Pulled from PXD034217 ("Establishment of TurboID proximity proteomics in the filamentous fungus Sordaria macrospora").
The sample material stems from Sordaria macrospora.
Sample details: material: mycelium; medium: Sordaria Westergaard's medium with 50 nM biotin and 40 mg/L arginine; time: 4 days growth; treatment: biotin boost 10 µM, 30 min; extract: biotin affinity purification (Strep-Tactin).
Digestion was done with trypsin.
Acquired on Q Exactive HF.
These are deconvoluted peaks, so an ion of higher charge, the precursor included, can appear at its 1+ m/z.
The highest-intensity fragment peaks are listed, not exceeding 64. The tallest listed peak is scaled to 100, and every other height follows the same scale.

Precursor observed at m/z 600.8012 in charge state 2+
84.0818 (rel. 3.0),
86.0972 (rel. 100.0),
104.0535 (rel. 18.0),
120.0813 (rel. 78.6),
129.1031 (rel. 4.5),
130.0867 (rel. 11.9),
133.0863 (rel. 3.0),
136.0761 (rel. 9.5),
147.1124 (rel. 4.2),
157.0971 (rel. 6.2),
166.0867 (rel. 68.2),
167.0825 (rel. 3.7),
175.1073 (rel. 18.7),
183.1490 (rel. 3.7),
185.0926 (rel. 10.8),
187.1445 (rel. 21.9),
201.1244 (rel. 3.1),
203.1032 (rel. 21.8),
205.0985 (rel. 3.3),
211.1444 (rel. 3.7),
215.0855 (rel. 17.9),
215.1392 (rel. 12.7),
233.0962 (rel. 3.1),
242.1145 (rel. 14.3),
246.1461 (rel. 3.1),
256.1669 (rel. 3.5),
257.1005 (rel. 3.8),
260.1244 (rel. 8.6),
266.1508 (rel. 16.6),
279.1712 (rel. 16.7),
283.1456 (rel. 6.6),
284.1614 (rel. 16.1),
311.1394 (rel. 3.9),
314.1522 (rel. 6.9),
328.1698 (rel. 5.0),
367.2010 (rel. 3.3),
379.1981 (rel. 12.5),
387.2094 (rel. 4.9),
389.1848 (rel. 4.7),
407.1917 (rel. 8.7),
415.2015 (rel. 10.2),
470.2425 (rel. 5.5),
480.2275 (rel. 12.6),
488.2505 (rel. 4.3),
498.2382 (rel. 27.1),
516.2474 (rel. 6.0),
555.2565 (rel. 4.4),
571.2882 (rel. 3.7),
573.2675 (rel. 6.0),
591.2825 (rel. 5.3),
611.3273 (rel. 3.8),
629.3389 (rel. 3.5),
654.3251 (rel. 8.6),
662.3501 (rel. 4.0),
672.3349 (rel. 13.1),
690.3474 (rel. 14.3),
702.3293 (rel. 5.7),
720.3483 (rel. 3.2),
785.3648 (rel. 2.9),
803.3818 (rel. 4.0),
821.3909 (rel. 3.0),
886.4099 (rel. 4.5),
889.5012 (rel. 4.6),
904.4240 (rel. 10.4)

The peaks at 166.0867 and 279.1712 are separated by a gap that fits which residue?
The peaks are 113.0845 apart, matching leucine or isoleucine (L/I) with residue mass 113.0841.

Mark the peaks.
  86.0972 imm(L/I)
  104.0535 imm(M)
  120.0813 imm(F)
  166.0867 y1
  175.1073 a2
  185.0926 b2-H2O
  187.1445 TI-CO internal
  203.1032 b2
  205.0985 GF internal
  215.0855 MT-H2O internal
  215.1392 TI internal
  233.0962 MT internal
  242.1145 b3-H2O
  260.1244 b3
  266.1508 PSV-H2O internal
  279.1712 y2
  284.1614 PSV internal
  379.1981 a4
  389.1848 b4-H2O
  407.1917 b4
  415.2015 PSVM internal
  516.2474 PSVMT internal
  573.2675 b6-H2O
  591.2825 b6
  629.3389 PSVMTI internal
  662.3501 a7
  672.3349 b7-H2O
  690.3474 b7
  803.3818 b8-H2O
  821.3909 b8
  904.4240 b9-H2O

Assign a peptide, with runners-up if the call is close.
TTGFPSVMTIF
Est. probability: 0.99

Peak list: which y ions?
y1 and y2.

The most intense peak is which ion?
The ion imm(L/I) accounts for m/z 86.0972: the immonium ion of leucine or isoleucine.